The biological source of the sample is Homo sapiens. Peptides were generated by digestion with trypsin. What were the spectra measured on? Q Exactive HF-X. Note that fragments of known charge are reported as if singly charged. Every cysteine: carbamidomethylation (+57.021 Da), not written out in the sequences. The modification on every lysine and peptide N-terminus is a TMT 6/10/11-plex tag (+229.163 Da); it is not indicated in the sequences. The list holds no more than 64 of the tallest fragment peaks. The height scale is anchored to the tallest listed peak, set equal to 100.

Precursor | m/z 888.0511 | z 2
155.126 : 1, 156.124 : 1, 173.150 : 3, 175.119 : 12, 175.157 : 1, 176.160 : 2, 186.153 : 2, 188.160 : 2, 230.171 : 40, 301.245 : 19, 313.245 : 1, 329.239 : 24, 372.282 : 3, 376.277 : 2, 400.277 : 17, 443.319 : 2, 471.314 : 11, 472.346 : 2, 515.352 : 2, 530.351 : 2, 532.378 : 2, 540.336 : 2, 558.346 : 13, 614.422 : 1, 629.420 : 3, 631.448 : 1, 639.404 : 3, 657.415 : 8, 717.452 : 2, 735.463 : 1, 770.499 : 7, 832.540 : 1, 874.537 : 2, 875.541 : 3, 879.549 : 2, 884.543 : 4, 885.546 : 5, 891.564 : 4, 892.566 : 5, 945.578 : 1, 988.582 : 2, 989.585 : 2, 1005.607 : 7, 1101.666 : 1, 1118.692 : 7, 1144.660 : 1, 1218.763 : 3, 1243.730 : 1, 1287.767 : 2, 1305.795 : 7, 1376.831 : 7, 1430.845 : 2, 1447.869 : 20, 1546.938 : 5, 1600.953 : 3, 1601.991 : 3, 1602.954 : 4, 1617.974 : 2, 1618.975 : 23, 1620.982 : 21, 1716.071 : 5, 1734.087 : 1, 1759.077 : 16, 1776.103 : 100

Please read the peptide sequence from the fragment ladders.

Taking the precursor at m/z 888.0511 with its charge of 2+, we get a neutral mass of 1774.088 Da.

y series (read from the C-terminus; start 19.018, water plus a proton):
y1 175.119: +156.101 = R
y2 532.378: +357.259 = K(+229.16)
y3 631.448: +99.070 = V
y5 891.564: +260.116 = maybe L/I + M(+15.99), or P + Y; order not shown
y6 1005.607: +114.043 = N
y7 1118.692: +113.085 = L/I
Last y -> MH+ (whole peptide): 656.40 = a gap, not read here

Reading from the N-terminal end, the b series starts at a proton (1.007):
b1 329.239: +328.232 = V with the terminal +229.16
b2 400.277: +71.038 = A
b3 471.314: +71.037 = A
b4 558.346: +87.032 = S
b5 657.415: +99.069 = V
b6 770.499: +113.084 = L/I
b7 884.543: +114.044 = N
b9 1144.660: +260.117 = maybe L/I + M(+15.99), or P + Y; order not shown
b10 1243.730: +99.070 = V
Step from the last b ion to MH+ less water: 513.35 = maybe K(+229.16) + R; order not shown

These singly charged ions give only part of the sequence: VAASVLN[gap 260.117]VKR. L = Leu or Ile.

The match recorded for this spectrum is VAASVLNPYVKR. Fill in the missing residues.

PY weighs 260.116, for the gap of 260.117.
Calculated mass 1774.087 Da; observed 1774.088 Da.

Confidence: confident
Fragment annotation: 175.119 -> y1, 532.378 -> y2, 631.448 -> y3, 891.564 -> y5, 1005.607 -> y6, 1118.692 -> y7, 329.239 -> b1, 400.277 -> b2, 471.314 -> b3, 558.346 -> b4, 657.415 -> b5, 770.499 -> b6, 884.543 -> b7, 1144.660 -> b9, 1243.730 -> b10, 515.352 -> y2-NH3, 614.422 -> y3-NH3, 874.537 -> y5-NH3, 988.582 -> y6-NH3, 1101.666 -> y7-NH3, 1287.767 -> y9-NH3, 540.336 -> b4-H2O, 639.404 -> b5-H2O, 301.245 -> a1, 372.282 -> a2, 443.319 -> a3, 530.351 -> a4, 629.420 -> a5, 717.452 -> internal PYVK, 230.171 -> cleaved tag